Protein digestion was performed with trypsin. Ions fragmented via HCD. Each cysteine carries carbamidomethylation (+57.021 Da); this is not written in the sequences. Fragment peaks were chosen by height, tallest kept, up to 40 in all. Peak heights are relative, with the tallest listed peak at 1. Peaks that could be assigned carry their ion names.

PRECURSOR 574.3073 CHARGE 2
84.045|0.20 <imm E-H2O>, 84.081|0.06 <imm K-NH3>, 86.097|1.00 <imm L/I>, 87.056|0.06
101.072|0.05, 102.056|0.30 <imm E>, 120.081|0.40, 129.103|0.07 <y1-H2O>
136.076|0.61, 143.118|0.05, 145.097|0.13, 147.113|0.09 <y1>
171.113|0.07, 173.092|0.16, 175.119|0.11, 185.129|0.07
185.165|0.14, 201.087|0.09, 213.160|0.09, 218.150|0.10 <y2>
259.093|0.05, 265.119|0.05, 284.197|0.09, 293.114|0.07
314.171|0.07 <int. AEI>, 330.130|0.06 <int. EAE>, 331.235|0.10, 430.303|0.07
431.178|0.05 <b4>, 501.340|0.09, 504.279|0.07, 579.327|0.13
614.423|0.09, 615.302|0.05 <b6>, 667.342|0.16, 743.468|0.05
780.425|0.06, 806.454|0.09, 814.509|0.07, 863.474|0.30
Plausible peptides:
* TEAEIAMLAAK	45%
* TAEELVESLR picked at isotope +1	15%
* none of these	40%
Measured neutral mass: 1146.600 Da